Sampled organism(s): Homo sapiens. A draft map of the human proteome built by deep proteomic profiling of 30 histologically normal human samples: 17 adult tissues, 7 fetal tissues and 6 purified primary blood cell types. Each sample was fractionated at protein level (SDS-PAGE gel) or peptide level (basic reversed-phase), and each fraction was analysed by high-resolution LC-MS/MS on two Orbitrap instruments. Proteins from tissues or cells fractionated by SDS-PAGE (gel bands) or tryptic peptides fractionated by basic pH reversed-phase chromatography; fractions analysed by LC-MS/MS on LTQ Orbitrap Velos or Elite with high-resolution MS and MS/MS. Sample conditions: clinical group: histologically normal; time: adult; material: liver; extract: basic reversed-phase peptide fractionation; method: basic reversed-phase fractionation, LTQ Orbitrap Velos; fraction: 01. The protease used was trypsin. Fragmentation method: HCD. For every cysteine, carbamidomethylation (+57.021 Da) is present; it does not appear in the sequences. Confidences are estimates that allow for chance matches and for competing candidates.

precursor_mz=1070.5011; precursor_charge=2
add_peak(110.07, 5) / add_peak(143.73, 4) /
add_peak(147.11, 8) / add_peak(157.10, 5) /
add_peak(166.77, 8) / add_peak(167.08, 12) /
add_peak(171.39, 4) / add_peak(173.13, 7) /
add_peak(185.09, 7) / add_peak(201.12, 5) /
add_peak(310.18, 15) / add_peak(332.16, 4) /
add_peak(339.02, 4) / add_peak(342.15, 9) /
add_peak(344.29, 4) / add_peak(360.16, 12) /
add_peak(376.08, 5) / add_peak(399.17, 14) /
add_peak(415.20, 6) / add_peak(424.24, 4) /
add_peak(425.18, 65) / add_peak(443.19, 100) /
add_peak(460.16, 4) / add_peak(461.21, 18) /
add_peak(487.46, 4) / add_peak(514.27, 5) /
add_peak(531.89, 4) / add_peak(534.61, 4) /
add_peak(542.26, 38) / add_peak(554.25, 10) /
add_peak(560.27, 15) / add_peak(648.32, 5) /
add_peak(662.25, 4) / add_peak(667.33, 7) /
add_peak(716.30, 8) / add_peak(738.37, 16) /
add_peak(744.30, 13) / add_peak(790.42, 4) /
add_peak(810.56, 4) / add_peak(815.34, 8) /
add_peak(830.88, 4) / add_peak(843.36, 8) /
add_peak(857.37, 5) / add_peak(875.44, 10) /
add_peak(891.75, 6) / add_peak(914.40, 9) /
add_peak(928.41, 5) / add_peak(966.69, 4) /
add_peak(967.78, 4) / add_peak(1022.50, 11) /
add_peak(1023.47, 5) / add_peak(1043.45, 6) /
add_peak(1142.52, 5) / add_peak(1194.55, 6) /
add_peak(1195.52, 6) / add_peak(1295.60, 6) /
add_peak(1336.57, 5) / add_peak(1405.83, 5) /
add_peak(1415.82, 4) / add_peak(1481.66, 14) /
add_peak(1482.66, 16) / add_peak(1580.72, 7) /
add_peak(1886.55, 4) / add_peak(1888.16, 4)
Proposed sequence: (-17.03)-QFTTVVADTGDFHAIDEYK, very strong, 99%
PTMs: cyclisation to pyroglutamate on the N-terminus
Error: +3.7 ppm
Backbone bonds with an ion: 13 of 18
Protein match: Transaldolase (TALDO1, P37837)
Assigned peaks:
m/z 147.11: y1
m/z 310.18: y2
m/z 554.25: y4
m/z 667.33: y5
m/z 738.37: y6
m/z 875.44: y7
m/z 1022.50: y8
m/z 1194.55: y10
m/z 1295.60: y11
m/z 1481.66: y13
m/z 1580.72: y14
m/z 360.16: b3
m/z 461.21: b4
m/z 560.27: b5
m/z 342.15: b3-H2O
m/z 443.19: b4-H2O
m/z 542.26: b5-H2O
m/z 332.16: a3
m/z 173.13: internal TV-CO
m/z 201.12: internal TV
m/z 110.07: H immonium
m/z 1482.66: y13 isotope